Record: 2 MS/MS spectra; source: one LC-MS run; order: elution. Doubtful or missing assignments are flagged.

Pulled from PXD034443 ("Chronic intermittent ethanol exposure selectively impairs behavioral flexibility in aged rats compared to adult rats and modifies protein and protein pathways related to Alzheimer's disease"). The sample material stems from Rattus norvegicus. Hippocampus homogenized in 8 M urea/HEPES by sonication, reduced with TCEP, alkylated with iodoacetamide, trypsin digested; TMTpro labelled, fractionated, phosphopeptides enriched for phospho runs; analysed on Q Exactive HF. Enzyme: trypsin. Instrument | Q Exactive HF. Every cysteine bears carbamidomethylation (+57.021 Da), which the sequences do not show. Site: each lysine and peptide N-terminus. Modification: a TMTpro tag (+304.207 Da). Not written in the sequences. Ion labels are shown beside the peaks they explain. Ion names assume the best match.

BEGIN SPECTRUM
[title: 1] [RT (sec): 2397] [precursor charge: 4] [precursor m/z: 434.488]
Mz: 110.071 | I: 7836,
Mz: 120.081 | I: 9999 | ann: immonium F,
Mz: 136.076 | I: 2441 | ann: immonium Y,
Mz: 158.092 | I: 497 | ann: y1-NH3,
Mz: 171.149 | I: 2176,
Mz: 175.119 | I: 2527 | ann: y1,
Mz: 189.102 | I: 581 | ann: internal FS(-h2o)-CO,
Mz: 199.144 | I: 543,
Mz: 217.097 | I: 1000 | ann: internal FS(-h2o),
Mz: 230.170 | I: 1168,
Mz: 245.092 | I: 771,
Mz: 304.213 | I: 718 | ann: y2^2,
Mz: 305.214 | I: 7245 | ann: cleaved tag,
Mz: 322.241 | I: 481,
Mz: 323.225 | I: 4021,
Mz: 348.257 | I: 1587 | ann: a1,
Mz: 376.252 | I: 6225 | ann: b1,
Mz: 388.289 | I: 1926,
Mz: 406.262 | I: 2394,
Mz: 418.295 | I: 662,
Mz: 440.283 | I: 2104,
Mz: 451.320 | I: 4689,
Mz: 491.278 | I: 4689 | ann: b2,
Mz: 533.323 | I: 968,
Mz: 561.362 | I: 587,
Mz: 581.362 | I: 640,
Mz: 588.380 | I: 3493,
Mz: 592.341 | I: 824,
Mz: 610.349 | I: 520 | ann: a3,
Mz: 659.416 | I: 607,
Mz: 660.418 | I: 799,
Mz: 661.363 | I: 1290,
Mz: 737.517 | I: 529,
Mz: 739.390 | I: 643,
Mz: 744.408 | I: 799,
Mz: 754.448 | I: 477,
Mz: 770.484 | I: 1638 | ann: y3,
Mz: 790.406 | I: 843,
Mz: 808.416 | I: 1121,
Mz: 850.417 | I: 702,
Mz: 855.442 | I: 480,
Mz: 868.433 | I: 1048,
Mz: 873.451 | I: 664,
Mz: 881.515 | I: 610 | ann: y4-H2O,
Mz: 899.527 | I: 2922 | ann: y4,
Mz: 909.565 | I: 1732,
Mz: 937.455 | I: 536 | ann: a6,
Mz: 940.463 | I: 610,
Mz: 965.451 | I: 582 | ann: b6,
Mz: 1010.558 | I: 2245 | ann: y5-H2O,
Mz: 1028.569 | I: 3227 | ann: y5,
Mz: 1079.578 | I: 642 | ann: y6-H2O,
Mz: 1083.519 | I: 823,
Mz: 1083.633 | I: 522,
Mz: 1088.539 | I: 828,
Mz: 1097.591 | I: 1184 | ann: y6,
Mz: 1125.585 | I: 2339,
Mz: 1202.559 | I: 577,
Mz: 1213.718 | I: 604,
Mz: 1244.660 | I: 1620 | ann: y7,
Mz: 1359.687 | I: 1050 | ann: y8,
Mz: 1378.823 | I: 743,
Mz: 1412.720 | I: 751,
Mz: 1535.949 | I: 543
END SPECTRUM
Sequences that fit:
* ADFS(-h2o)EEYKR | fairly confident

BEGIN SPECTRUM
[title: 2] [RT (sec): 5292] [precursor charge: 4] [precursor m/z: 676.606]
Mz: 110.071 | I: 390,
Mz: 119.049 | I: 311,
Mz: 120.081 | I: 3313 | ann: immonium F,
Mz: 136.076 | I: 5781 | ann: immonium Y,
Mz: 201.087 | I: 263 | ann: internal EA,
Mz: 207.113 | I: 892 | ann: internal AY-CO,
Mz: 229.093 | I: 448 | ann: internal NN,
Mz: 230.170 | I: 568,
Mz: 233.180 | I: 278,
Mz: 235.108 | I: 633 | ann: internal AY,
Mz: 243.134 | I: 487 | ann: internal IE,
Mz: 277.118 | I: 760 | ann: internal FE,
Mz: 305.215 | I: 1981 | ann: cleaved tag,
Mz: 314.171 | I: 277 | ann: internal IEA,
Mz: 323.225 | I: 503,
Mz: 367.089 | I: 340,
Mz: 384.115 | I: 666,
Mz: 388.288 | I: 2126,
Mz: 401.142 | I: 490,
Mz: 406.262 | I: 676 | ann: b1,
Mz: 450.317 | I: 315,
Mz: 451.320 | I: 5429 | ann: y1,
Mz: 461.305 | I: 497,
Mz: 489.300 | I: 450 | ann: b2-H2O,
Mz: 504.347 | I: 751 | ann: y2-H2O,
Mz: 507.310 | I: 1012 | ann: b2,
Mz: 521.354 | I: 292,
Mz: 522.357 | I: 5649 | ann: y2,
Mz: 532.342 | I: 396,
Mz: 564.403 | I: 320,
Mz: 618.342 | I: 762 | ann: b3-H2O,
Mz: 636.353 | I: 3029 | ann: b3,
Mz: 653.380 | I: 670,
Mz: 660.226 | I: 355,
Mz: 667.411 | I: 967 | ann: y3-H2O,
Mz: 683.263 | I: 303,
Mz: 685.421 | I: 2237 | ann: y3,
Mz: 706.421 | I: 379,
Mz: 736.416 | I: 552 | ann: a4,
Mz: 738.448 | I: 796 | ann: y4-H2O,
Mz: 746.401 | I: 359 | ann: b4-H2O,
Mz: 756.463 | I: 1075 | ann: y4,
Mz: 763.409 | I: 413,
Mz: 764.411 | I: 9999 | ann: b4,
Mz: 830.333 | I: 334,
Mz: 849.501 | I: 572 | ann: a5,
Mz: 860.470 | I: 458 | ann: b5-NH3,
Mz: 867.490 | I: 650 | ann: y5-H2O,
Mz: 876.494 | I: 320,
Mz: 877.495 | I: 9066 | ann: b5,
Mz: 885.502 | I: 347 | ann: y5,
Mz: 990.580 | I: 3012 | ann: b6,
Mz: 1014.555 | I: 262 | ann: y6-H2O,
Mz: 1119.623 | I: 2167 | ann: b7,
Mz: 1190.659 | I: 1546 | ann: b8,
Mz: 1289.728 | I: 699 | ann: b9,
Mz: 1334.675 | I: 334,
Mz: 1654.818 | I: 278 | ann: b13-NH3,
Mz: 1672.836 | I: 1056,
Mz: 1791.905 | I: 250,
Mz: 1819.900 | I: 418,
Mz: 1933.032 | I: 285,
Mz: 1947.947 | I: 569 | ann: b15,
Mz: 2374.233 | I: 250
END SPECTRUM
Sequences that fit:
* TTEQLIEAVNNGD(-h2o)FEAYAK | tentative
* TTEQLIEAVNNGDFE(-h2o)AYAK | doubtful
The peaks do not settle the modification site.